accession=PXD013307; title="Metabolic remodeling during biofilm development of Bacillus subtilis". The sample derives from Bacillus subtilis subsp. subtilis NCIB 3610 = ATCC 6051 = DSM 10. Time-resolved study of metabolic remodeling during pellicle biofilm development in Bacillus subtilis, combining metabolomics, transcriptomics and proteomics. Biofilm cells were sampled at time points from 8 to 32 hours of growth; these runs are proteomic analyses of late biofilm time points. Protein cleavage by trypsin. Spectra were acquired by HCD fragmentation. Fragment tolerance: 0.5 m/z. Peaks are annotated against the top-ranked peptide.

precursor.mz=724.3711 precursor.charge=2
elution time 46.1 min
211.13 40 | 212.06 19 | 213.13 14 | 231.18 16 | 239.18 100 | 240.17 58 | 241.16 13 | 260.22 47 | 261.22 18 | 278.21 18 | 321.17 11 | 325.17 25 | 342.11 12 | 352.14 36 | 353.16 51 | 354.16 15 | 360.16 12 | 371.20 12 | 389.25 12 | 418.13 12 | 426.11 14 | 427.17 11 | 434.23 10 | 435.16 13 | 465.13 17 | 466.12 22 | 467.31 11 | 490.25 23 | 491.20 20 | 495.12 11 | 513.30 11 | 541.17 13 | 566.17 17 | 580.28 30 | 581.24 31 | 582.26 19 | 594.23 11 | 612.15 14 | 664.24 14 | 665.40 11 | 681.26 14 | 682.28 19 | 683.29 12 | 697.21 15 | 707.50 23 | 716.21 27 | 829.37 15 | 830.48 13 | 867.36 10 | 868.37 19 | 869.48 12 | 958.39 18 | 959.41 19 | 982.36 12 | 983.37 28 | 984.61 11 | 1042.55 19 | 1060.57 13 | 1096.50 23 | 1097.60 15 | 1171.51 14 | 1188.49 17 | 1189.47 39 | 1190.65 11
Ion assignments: 260.22 is y2 | 325.17 is a3 | 353.16 is b3 | 354.16 is b3 13C | 371.20 is y3-18 | 389.25 is y3 | 434.23 is y7^2 | 466.12 is b4 | 490.25 is y4 | 581.24 is b5 | 664.24 is b6-18 | 682.28 is b6 | 829.37 is b7 | 867.36 is y7 | 958.39 is b8 | 982.36 is y8 | 1171.51 is b10-17 | 1188.49 is b10
Assignment: [-17.0265]-QQILDTFETEIK
Chance of being right: 99%
Modifications: cyclisation to pyroglutamate on the N-terminus
Error: +2.4 ppm
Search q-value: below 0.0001
Species: Bacillus subtilis
Precursor neutral mass: 1446.728 Da